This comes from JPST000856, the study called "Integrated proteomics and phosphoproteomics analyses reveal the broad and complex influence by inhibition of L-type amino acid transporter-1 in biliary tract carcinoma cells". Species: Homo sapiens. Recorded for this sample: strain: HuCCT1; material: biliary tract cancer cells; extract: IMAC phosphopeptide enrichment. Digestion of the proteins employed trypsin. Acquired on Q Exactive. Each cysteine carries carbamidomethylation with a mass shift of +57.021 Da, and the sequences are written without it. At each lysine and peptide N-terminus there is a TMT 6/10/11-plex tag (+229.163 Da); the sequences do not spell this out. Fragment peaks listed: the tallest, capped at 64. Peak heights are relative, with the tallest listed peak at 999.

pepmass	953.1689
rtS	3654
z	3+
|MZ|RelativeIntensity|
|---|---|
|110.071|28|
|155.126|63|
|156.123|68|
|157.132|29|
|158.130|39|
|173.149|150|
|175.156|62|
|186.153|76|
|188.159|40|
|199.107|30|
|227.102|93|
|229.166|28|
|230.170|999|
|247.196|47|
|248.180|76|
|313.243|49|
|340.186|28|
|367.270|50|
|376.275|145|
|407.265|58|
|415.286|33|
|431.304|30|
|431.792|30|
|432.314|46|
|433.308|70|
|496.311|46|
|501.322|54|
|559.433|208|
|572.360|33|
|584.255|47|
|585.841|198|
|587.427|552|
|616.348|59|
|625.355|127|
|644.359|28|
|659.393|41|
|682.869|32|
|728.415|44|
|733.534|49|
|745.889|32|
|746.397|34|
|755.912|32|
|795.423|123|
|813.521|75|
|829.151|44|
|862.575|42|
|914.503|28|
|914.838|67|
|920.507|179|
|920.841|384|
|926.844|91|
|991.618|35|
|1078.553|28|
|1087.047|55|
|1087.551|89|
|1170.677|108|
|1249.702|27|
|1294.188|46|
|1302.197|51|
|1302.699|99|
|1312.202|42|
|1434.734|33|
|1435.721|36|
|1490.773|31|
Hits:
* KPEIEDVGS[Phospho]DEEEEKK | 0.99
Modified residues: phosphorylation on S9
Formula: C109[13C]16H206N23[15N]4O45P
Bond coverage: 9 of 15
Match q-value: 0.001
Termini: one end was not made by the enzyme
What each peak is: 230.170 -> tag ion; 587.427 -> b1; 920.841 -> parent-H3PO4 3+ 13C; 559.433 -> a1; 585.841 -> b6 2+; 920.507 -> parent-H3PO4 3+; 376.275 -> y1; 625.355 -> y6 2+; 795.423 -> y10-H3PO4 2+; 1170.677 -> b6; 227.102 -> int PE; 1087.551 -> y15-H3PO4 2+ 13C; 813.521 -> b3; 616.348 -> y6-H2O 2+; 407.265 -> b3 2+; 1087.047 -> y15-H3PO4 2+; 367.270 -> y2 2+; 733.534 -> y2; 584.255 -> int PEIED; 496.311 -> y4 2+; 862.575 -> y3; 991.618 -> y4; 746.397 -> y9-H3PO4 2+ 13C; 745.889 -> y9-H3PO4 2+; 755.912 -> b10-H3PO4 2+; 682.869 -> y7 2+; 1490.773 -> y9-H3PO4; 431.792 -> y3 2+; 199.107 -> int PE-CO; 340.186 -> int PEI; 1249.702 -> y6